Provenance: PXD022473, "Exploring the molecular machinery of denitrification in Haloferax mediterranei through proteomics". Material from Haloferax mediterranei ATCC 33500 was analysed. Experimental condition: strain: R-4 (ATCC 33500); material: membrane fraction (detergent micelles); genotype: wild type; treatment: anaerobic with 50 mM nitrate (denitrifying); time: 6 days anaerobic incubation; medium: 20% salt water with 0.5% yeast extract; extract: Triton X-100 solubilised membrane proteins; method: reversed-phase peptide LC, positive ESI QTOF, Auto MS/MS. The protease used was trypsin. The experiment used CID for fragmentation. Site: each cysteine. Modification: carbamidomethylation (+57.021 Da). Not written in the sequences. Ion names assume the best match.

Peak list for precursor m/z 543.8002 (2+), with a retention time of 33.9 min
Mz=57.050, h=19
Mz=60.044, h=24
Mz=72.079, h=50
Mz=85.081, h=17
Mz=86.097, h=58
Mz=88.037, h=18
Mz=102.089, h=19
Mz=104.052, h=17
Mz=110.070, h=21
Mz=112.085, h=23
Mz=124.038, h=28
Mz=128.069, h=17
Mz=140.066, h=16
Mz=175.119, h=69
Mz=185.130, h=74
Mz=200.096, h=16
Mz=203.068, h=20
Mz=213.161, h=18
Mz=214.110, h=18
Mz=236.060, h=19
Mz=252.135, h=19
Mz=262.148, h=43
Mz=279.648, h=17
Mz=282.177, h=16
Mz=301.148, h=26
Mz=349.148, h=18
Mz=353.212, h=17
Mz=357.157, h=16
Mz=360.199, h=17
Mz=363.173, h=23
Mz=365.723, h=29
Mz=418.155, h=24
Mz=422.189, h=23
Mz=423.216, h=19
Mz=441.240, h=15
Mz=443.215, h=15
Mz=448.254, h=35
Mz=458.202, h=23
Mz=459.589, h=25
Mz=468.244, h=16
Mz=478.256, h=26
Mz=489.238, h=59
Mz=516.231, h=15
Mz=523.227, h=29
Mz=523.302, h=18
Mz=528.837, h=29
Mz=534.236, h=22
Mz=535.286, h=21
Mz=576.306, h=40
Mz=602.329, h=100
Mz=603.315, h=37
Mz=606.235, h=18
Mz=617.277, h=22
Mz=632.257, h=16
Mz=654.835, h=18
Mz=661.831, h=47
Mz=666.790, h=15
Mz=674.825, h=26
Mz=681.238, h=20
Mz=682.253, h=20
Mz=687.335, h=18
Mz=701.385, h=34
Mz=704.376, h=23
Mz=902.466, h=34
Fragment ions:
  175.12 y1
  360.20 y3
  489.24 y4
  602.33 y5
  701.39 y6
  902.47 y8
  185.13 b2
  478.26 y9-H2O(2+)
  468.24 b5-NH3
  535.29 precursor-NH3(2+)
  301.15 NSV internal
  60.04 imm S
  72.08 imm V
  86.10 imm L/I
  112.09 imm R-NH3
Call: LANSVLEANR
ID confidence: 99%
Mods: none
Bonds covered: 6 of 9
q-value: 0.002
Order not fixed by the main ion series: L1-A2, N3-S4, A8-N9